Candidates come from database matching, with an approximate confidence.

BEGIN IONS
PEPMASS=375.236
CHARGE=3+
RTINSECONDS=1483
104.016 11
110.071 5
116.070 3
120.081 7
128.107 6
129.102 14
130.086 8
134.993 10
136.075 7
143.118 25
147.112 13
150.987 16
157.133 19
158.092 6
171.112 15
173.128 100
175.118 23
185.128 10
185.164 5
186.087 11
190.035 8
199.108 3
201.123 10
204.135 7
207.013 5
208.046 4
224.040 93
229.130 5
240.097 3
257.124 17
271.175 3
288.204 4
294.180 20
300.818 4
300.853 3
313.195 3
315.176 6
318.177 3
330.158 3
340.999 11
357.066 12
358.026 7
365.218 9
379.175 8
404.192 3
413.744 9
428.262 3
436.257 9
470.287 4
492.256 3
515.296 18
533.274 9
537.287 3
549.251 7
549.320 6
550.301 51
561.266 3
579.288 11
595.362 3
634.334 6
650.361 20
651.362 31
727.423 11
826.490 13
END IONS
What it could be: {"LAIVGRPNVGK": "30%", "IAIVGRPNVGK": "30%", "IALVGRPNVGK": "30%"}
The sequence fits with Ile and with Leu.
Ions assigned (first sequence):
y1-H2O 129.102
y1-NH3 130.086
y1 147.112
a2 157.133
b2 185.128
y2 204.135
y8++ 413.744
y9++ 470.287
y7 727.423
y8 826.490

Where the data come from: Enzymatic digestion was performed using trypsin. The instrument in this experiment was Q Exactive HF.